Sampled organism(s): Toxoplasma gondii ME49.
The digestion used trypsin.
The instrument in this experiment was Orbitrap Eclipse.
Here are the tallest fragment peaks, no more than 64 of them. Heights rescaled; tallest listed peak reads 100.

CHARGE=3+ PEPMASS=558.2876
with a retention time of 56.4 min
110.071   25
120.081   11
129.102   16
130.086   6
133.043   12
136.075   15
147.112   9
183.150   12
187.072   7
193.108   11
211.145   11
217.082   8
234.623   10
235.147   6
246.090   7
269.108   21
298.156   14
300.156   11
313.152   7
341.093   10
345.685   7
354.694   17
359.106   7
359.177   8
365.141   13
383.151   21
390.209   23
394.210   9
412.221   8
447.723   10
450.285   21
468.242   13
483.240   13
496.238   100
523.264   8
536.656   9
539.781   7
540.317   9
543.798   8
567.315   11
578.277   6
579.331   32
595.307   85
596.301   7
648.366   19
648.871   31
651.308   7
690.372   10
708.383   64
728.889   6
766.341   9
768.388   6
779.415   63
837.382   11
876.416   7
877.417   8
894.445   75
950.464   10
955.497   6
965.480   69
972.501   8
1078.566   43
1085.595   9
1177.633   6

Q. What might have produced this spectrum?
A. HMNIVLADAEEFRK (prob. 99%)

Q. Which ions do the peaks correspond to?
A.
110.071: Imm-H
120.081: Imm-F
129.102: y1-H2O
130.086: y1-NH3
147.112: y1
187.072: int(AD)
246.090: int(MN)
269.108: b2
298.156: b5(2+)
300.156: int(LAD)
345.685: b6-H2O(2+)
354.694: b6(2+)
359.177: int(MNI)
365.141: b3-H2O
383.151: b3
390.209: b7(2+)
447.723: b8(2+)
450.285: y3
468.242: a4
483.240: b9(2+)
496.238: b4
539.781: y9(2+)
578.277: b5-NH3
579.331: y4
595.307: b5
690.372: b6-H2O
708.383: b6
768.388: y13(2+)
779.415: b7
876.416: y7-H2O
877.417: b8-NH3
894.445: b8
965.480: b9
1078.566: y9
1177.633: y10

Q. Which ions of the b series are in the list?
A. b2, b3, b4, b5, b6, b7, b8 and b9.

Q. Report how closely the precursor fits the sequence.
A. Since the calculated m/z is 558.2874, the error works out to +0.4 ppm.

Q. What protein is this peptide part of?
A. Sm protein B (TGME49_300280, A0A125YHJ7), residues 36 to 49.

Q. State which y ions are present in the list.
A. y1, y3, y4, y9, y10 and y13.